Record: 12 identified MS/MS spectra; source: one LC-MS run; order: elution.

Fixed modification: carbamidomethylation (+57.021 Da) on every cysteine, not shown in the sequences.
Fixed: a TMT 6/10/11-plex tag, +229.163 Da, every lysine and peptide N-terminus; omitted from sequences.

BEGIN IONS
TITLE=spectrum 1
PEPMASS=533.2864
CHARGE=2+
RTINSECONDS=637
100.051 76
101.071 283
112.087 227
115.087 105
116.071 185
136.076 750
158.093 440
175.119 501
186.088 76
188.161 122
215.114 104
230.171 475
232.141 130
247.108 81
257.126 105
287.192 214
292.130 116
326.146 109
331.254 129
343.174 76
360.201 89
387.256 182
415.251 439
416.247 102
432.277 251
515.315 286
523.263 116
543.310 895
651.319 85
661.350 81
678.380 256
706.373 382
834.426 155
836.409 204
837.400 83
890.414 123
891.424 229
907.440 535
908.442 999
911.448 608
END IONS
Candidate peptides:
  GQQYQGR	0.99
Modified residues: only the fixed ones; Calculated mass: 1064.5566 Da; Error: +1.5 ppm; Residues whose order the peaks leave open: none
Identified fragments:
  101.071 immonium Q
  112.087 immonium R-NH3
  136.076 immonium Y
  158.093 y1-NH3
  175.119 y1
  186.088 internal QG
  215.114 y2-NH3
  230.171 intact tag
  232.141 y2
  257.126 internal QQ
  287.192 b1
  292.130 internal QY
  343.174 y3-NH3
  360.201 y3
  387.256 a2
  415.251 b2
  515.315 a3
  523.263 y4
  543.310 b3
  651.319 y5
  678.380 a4
  706.373 b4
  834.426 b5

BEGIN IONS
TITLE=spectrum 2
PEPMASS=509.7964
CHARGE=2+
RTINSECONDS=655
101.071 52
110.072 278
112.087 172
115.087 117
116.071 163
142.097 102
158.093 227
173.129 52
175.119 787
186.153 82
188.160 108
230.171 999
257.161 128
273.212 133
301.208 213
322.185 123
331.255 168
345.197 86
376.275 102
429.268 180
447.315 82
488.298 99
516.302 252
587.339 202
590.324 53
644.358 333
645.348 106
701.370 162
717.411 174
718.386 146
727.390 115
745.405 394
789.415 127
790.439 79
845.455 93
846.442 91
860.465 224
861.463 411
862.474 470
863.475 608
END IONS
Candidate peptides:
  AQSAGTVR	0.99
Modified residues: only the fixed ones; Calculated mass: 1017.5770 Da; Error: +1.2 ppm; Residues whose order the peaks leave open: none
Identified fragments:
  101.071 immonium Q
  112.087 immonium R-NH3
  158.093 y1-NH3
  175.119 y1
  230.171 intact tag
  257.161 y2-NH3
  273.212 a1
  301.208 b1
  429.268 b2
  516.302 b3
  587.339 b4
  590.324 y6
  644.358 b5
  717.411 a6
  718.386 y7
  727.390 b6-H2O
  745.405 b6

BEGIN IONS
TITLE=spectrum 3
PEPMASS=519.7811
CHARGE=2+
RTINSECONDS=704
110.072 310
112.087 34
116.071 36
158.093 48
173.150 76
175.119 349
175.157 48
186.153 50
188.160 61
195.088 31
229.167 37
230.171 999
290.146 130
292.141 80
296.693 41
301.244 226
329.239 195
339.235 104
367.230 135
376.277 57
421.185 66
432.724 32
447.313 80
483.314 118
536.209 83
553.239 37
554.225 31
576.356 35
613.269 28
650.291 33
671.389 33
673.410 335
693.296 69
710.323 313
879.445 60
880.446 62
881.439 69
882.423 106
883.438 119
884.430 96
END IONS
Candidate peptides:
  VPGHEDR	0.99
Modified residues: only the fixed ones; Calculated mass: 1037.5457 Da; Error: +1.9 ppm; Residues whose order the peaks leave open: H4-E5
Identified fragments:
  110.072 immonium H
  112.087 immonium R-NH3
  158.093 y1-NH3
  175.119 y1
  230.171 intact tag
  290.146 y2
  292.141 internal PGH
  301.244 a1
  329.239 b1
  421.185 internal PGHE
  432.724 b6(2+)
  483.314 b3
  536.209 internal PGHED
  613.269 y5
  693.296 y6-NH3
  710.323 y6

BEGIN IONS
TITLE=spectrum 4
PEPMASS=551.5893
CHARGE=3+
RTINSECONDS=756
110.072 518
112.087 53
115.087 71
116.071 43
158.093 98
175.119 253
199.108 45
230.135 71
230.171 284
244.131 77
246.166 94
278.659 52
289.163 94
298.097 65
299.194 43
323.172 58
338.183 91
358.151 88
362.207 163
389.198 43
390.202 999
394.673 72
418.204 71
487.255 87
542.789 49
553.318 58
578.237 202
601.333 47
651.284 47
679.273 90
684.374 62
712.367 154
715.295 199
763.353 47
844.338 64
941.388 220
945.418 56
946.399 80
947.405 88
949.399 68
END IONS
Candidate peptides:
  CPPQPEHCEGGR	0.99
Modified residues: only the fixed ones; Calculated mass: 1651.7398 Da; Error: +3.8 ppm; Residues whose order the peaks leave open: P3-Q4
Identified fragments:
  110.072 immonium H
  112.087 immonium R-NH3
  158.093 y1-NH3
  175.119 y1
  230.171 intact tag
  289.163 y3
  298.097 internal HC
  323.172 internal PPQ
  358.151 y6(2+)
  362.207 a1
  390.202 b1
  418.204 y4
  487.255 b2
  578.237 y5
  684.374 a4
  712.367 b4
  715.295 y6
  844.338 y7
  941.388 y8

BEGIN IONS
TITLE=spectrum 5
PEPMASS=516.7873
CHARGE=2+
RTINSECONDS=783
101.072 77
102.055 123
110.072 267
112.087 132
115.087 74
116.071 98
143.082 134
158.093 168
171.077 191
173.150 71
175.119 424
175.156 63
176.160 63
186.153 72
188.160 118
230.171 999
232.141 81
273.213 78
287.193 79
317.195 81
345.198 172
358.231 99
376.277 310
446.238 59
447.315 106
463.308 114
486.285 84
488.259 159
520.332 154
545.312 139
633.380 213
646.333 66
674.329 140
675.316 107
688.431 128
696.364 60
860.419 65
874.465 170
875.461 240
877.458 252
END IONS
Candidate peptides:
  ISDQGQR	0.85
Modified residues: only the fixed ones; Calculated mass: 1031.5563 Da; Error: +3.7 ppm; Residues whose order the peaks leave open: I1-D3, Q4-Q6
Identified fragments:
  101.072 immonium Q
  112.087 immonium R-NH3
  158.093 y1-NH3
  175.119 y1
  230.171 intact tag
  488.259 y4
  545.312 b3

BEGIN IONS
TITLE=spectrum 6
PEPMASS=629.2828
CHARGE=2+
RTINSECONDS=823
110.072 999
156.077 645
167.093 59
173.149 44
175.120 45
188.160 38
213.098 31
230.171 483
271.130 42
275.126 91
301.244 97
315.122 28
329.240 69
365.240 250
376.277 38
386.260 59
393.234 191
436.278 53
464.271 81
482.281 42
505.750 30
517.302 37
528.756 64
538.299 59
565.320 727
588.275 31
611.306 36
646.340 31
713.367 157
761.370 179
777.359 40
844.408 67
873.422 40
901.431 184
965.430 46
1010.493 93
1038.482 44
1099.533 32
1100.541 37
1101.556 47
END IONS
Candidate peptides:
  VGMEDM(+15.99)GHH	0.99
Modified residues: oxidation on M6; Calculated mass: 1256.5481 Da; Error: +2.4 ppm; Residues whose order the peaks leave open: M6-G7
Identified fragments:
  110.072 immonium H
  156.077 y1
  230.171 intact tag
  275.126 y2-H2O
  301.244 a1
  329.240 b1
  386.260 b2
  517.302 b3
  646.340 b4
  761.370 b5
  844.408 b6-CH4SO
  901.431 b7-CH4SO
  965.430 b7

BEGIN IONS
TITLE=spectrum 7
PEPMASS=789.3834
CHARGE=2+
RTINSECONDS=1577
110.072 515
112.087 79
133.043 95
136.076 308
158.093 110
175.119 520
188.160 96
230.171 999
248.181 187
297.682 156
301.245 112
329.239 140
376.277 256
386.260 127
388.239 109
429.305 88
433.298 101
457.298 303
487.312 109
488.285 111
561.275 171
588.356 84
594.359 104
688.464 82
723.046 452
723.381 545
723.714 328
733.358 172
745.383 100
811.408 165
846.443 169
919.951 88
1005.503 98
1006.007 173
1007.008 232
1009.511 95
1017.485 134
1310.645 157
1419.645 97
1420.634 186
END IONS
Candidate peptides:
  SEDTALYYCAR	0.90
Modified residues: only the fixed ones; Calculated mass: 1576.7394 Da; Error: +8.1 ppm; Residues whose order the peaks leave open: S1-D3, T4-A5, Y8-A10
Identified fragments:
  112.087 immonium R-NH3
  133.043 immonium C(cam)
  136.076 immonium Y
  158.093 y1-NH3
  175.119 y1
  230.171 intact tag
  561.275 b3
  733.358 b5
  846.443 b6
  1009.511 b7
  1017.485 y8

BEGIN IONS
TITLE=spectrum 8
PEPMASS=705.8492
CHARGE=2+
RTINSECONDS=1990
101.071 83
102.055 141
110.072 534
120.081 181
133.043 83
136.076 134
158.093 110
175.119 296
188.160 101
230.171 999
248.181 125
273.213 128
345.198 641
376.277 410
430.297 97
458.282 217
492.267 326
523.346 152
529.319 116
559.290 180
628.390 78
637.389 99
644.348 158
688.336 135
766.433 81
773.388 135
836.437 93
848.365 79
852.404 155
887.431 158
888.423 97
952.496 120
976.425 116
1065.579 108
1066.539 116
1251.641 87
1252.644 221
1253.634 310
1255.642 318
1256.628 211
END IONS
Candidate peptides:
  DVDECQLFR	0.99
Modified residues: only the fixed ones; Calculated mass: 1409.6812 Da; Error: +1.9 ppm; Residues whose order the peaks leave open: V2-D3, L7-F8
Identified fragments:
  101.071 immonium Q
  102.055 immonium E
  120.081 immonium F
  133.043 immonium C(cam)
  158.093 y1-NH3
  175.119 y1
  230.171 intact tag
  345.198 b1
  559.290 b3
  688.336 b4
  848.365 b5
  852.404 y6
  976.425 b6
Further peaks fit a co-eluting peptide: DLGEENFK, charge 2, m/z 705.39; its peaks: y1 376.277, b2 458.282, y2 523.346, y3 637.389, b4 644.348, y4 766.433, b5 773.388, b6 887.431, y6 952.496, y7 1065.579

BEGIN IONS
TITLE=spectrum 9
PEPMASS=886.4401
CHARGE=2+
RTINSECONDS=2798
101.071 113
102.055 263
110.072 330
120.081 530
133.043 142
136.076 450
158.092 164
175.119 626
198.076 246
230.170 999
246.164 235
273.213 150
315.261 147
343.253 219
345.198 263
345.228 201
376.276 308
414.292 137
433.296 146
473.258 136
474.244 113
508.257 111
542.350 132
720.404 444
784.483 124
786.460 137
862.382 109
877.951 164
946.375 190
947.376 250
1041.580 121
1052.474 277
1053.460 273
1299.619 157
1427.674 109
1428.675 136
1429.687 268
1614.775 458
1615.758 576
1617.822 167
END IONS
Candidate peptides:
  DQATYEDFVEGLR	0.90
Modified residues: only the fixed ones; Calculated mass: 1770.8627 Da; Error: +1.6 ppm; Residues whose order the peaks leave open: A3-D7, F8-E10, G11-L12
Identified fragments:
  101.071 immonium Q
  102.055 immonium E
  120.081 immonium F
  136.076 immonium Y
  158.092 y1-NH3
  175.119 y1
  230.170 intact tag
  345.198 b1
  345.228 y3
  473.258 b2
  720.404 y6
  1052.474 b7
  1299.619 y11
  1427.674 b10
  1428.675 b10 iso1

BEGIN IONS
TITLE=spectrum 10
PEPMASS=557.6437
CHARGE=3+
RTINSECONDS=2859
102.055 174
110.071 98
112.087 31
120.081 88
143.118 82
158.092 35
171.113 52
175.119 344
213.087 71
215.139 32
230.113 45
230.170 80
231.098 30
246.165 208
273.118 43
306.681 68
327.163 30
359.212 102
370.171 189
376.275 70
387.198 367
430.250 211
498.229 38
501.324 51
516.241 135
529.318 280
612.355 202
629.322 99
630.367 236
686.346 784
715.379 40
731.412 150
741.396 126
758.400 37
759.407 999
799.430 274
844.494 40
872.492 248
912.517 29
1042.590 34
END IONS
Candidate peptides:
  EAVTEILGIEPDR	0.99
Modified residues: only the fixed ones; Calculated mass: 1669.9090 Da; Error: +0.2 ppm; Residues whose order the peaks leave open: P11-D12
Identified fragments:
  102.055 immonium E
  112.087 immonium R-NH3
  143.118 internal AV-CO
  158.092 y1-NH3
  171.113 internal AV
  175.119 y1
  213.087 internal PD
  230.170 intact tag
  231.098 internal TE
  273.118 y2-NH3
  359.212 b1
  370.171 y3-NH3
  387.198 y3
  430.250 b2
  498.229 y4-H2O
  501.324 a3
  516.241 y4
  529.318 b3
  612.355 b4-H2O
  629.322 y5
  630.367 b4
  686.346 y6
  731.412 a5
  741.396 b5-H2O
  759.407 b5
  799.430 y7
  844.494 a6
  872.492 b6
  912.517 y8
  1042.590 b8

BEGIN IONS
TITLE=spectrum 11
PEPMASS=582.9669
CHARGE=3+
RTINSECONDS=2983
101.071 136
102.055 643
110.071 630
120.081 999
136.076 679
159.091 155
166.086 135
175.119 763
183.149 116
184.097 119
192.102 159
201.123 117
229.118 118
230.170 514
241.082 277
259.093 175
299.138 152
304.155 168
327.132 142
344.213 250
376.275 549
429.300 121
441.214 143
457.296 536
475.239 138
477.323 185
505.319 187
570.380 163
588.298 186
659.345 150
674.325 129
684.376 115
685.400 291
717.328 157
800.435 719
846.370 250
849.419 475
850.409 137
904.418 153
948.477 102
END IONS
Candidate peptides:
  EEWTEAIQAVADR	0.90
Modified residues: only the fixed ones; Calculated mass: 1745.8787 Da; Error: +0.1 ppm; Residues whose order the peaks leave open: E1-W3, T4-E5, A6-I7, Q8-D12
Identified fragments:
  101.071 immonium Q
  102.055 immonium E
  159.091 immonium W
  175.119 y1
  230.170 intact tag
  659.345 y6
  674.325 b3
  904.418 b5

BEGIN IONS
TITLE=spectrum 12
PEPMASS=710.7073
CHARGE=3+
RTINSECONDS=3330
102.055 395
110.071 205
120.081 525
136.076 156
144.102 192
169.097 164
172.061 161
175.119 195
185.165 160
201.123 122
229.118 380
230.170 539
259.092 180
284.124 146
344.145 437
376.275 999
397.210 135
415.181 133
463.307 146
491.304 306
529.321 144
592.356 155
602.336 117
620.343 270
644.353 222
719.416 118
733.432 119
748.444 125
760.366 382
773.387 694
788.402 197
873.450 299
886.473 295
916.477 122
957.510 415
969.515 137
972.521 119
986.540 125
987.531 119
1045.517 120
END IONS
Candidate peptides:
  TDEQGLIVEDLVEEVGR	0.90
Modified residues: only the fixed ones; Calculated mass: 2129.1055 Da; Error: -2.5 ppm; Residues whose order the peaks leave open: T1-G5, D10-G16
Identified fragments:
  102.055 immonium E
  175.119 y1
  230.170 intact tag
  620.343 y11-H2O(2+)
  760.366 b5
  873.450 b6
  916.477 y8
  969.515 b7-NH3
  986.540 b7
  1045.517 y9

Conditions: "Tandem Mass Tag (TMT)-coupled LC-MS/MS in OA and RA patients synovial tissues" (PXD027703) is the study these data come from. The sample was obtained from Homo sapiens. Sample conditions: run type: fraction series; material: synovial tissue; mixed groups: rheumatoid arthritis pools and osteoarthritis pools; extract: high pH reversed-phase peptide fraction. Protease: trypsin. Instrument: Q Exactive, HCD.